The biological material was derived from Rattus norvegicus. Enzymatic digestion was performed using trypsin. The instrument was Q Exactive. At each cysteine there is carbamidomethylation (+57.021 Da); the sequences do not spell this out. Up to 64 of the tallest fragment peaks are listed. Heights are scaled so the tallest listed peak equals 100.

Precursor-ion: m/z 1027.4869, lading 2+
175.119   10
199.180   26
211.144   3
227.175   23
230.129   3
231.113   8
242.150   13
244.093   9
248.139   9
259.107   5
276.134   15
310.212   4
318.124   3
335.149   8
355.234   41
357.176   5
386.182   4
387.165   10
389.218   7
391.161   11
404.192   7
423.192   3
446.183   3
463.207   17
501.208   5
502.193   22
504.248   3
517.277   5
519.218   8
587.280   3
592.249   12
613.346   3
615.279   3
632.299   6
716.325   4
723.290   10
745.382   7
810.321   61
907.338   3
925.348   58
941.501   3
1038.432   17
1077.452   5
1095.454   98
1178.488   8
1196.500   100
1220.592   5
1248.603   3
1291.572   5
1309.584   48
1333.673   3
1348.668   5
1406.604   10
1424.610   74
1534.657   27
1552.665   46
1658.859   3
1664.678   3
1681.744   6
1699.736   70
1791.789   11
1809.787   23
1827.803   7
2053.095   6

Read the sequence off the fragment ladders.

Converting the precursor at m/z 1027.4869 (2+) to neutral mass gives 2052.959 Da.

Reading the y ions from the C-terminus, with water plus a proton (19.018) as the start:
y1 175.119: +156.101 = R
y2 335.149: +160.030 = C(+57.02)
y3 463.207: +128.058 = Q
y4 592.249: +129.042 = E
y5 723.290: +131.041 = M
y6 810.321: +87.031 = S
y7 925.348: +115.027 = D
y8 1038.432: +113.084 = L/I
y9 1095.454: +57.022 = G
y10 1196.500: +101.046 = T
y11 1309.584: +113.084 = L/I
y12 1424.610: +115.026 = D
y13 1552.665: +128.055 = Q
y14 1699.736: +147.071 = F
y15 1827.803: +128.067 = Q
Spacing between the final y ion and MH+: 226.16 = a mass that would fit L/I + L/I

b ladder as read from the N-terminus, with a proton (1.007) as the base:
b2 227.175: +226.168 = a mass that would fit L/I + L/I
b3 355.234: +128.059 = Q
b? 745.382: +390.148 = unidentified residues

Combined: (226.168 Da)QFQDLTGLDSMEQCR. These steps give only the mass of each gap. Leu and Ile weigh the same, so both are written L.

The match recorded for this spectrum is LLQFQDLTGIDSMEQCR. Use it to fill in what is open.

226.168 Da is LL, whose residues add up to 226.168.
The whole peptide comes to 2052.961 Da, against 2052.959 measured.

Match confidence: very high, 99%
Labelled peaks:
y1	175.119
a2	199.180
b2	227.175
int LQ	242.150
int QD	244.093
int QF-CO	248.139
int QF	276.134
y2-NH3	318.124
y2	335.149
b3	355.234
int QDL	357.176
int LQF	389.218
int FQD	391.161
int QFQ	404.192
y3-NH3	446.183
y3	463.207
int FQDL	504.248
int LQFQ	517.277
int QFQD	519.218
y4	592.249
y5	723.290
b6	745.382
y6	810.321
y7-H2O	907.338
y7	925.348
b8-H2O	941.501
y8	1038.432
y9-H2O	1077.452
y9	1095.454
y10-H2O	1178.488
y10	1196.500
y11-H2O	1291.572
y11	1309.584
y12-H2O	1406.604
y12	1424.610
y13-H2O	1534.657
y13	1552.665
y14	1699.736
y15-H2O	1809.787
y15	1827.803